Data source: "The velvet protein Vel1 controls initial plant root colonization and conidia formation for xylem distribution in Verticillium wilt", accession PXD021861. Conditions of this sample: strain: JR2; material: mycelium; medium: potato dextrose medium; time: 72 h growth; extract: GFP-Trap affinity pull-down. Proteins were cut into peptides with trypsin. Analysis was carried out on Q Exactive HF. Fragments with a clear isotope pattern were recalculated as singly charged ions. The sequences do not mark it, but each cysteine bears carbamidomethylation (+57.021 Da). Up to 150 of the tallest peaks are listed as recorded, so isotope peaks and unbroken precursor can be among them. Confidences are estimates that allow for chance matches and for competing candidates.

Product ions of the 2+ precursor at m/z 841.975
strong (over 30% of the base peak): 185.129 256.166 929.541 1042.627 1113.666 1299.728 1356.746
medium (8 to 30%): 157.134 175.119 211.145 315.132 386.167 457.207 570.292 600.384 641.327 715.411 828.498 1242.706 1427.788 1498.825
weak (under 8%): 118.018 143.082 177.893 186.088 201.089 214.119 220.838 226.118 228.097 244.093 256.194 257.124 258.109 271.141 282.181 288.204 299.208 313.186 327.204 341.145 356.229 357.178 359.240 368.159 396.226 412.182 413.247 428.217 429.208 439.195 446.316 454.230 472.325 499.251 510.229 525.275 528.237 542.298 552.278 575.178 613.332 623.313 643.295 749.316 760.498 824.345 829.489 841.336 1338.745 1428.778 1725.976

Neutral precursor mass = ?
That works out to 1681.935 Da: (m/z − 1.00728) × 2.

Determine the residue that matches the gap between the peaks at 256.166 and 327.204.
They sit 71.038 apart, and that matches alanine (A) (residue mass 71.037).

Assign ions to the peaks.
175.119 y1, 288.204 y2, 359.240 y3, 472.325 y4, 600.384 y5, 715.411 y6, 828.498 y7, 929.541 y8, 1042.627 y9, 1113.666 y10, 1242.706 y11, 1299.728 y12, 1356.746 y13, 1427.788 y14, 1498.825 y15, 185.129 b2, 256.166 b3, 327.204 b4, 570.292 b7, 641.327 b8, 1338.745 y13-H2O, 552.278 b7-H2O, 623.313 b8-H2O, 157.134 a2, 299.208 a4, 542.298 a7, 613.332 a8, 143.082 internal AA, 186.088 internal AGG, 201.089 internal EA, 214.119 internal AAA, 244.093 internal DQ, 257.124 internal AAGG, 258.109 internal GEA, 271.141 internal AAAG, 313.186 internal QLA, 315.132 internal AGGE, 357.178 internal LDQ, 428.217 internal DQLA

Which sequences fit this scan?
1. LAAAGGEAITLDQLALR: 99%

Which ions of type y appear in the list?
y1, y2, y3, y4, y5, y6, y7, y8, y9, y10, y11, y12, y13, y14 and y15.

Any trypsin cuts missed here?
It has none.